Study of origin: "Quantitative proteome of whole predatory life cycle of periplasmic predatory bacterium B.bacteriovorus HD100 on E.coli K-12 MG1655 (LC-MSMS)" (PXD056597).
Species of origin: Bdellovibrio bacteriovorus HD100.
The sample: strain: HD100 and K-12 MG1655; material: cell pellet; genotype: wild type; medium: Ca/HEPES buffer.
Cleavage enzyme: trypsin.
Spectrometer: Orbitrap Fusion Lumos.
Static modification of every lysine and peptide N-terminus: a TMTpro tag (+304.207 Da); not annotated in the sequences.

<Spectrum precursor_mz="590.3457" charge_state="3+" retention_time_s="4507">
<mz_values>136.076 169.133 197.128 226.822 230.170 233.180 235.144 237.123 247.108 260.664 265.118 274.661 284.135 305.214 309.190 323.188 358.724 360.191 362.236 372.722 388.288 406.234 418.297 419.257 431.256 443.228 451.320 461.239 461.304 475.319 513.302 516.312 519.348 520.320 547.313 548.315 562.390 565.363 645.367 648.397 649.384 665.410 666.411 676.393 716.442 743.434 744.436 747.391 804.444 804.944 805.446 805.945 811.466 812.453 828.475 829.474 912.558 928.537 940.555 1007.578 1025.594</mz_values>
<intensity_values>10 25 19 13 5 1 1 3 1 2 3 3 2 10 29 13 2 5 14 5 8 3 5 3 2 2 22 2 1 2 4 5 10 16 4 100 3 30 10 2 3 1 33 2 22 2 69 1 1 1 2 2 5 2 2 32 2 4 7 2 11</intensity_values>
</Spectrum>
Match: GWPVPVYTNK (secure)
Error: -0.9 ppm
Cleavages seen: 9 of 9
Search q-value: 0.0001
Species: Bdellovibrio bacteriovorus
Order not fixed by the main ion series: none
Matched peaks: imm Y (136.076); int. PV-CO (169.133); int. PV (197.128); int. YT-CO (237.123); int. YT-H2O (247.108); int. YT (265.118); tag ion (305.214); int. PVY (360.191); b1+ (362.236); y4-H2O++ (406.234); y1+ (451.320); int. PVYT (461.239); y6++ (513.302); a2+ (520.320); b2+ (548.315); y2+ (565.363); b3+ (645.367); y3-H2O+ (648.397); y3-NH3+ (649.384); y3+ (666.411); a4+ (716.442); b4+ (744.436); y4-H2O+ (811.466); y4-NH3+ (812.453); y4+ (829.474); a6+ (912.558); y5+ (928.537); b6+ (940.555); y6-H2O+ (1007.578); y6+ (1025.594)